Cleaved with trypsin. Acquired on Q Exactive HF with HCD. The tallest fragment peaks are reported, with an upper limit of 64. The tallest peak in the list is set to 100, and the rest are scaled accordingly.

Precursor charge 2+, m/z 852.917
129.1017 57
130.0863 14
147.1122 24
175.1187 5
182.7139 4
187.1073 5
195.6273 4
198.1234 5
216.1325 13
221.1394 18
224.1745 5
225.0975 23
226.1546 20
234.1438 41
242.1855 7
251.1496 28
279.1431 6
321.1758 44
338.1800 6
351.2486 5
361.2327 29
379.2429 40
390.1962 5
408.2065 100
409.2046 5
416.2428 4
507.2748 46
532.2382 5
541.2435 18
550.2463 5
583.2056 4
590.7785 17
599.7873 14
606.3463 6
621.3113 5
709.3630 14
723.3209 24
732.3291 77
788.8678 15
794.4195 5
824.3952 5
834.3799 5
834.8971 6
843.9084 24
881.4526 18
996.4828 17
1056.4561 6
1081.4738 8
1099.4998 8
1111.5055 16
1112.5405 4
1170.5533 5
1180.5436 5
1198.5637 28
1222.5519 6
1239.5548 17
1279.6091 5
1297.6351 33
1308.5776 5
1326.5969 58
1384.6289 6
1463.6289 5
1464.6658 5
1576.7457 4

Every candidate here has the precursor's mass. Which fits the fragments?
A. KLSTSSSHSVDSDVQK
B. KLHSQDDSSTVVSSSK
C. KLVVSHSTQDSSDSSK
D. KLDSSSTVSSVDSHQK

B
Matched b and y fragment ions: 5 for A, 24 for B, 7 for C and 5 for D.

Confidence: almost certain, 99%
Fragment annotation:
129.1017,y1-H2O
130.0863,y1-NH3
147.1122,y1
187.1073,internal-VS
216.1325,y2-H2O
224.1745,b2-H2O
225.0975,internal-HS
234.1438,y2
242.1855,b2
251.1496,internal-LH
321.1758,y3
338.1800,internal-LHS
351.2486,a3
361.2327,b3-H2O
379.2429,b3
390.1962,y4-H2O
408.2065,y4
507.2748,y5
541.2435,b10-H2O++
550.2463,b10++
590.7785,b11-H2O++
599.7873,b11++
606.3463,y6
709.3630,b6
723.3209,y14-H2O++
732.3291,y14++
788.8678,y15++
794.4195,y8
824.3952,b7
843.9084,parent-H2O++
881.4526,y9
996.4828,y10
1081.4738,b10-H2O
1099.4998,b10
1111.5055,y11
1180.5436,b11-H2O
1198.5637,b11
1222.5519,y12-NH3
1239.5548,y12
1279.6091,b12-H2O
1297.6351,b12
1308.5776,y13-H2O
1326.5969,y13
1576.7457,y15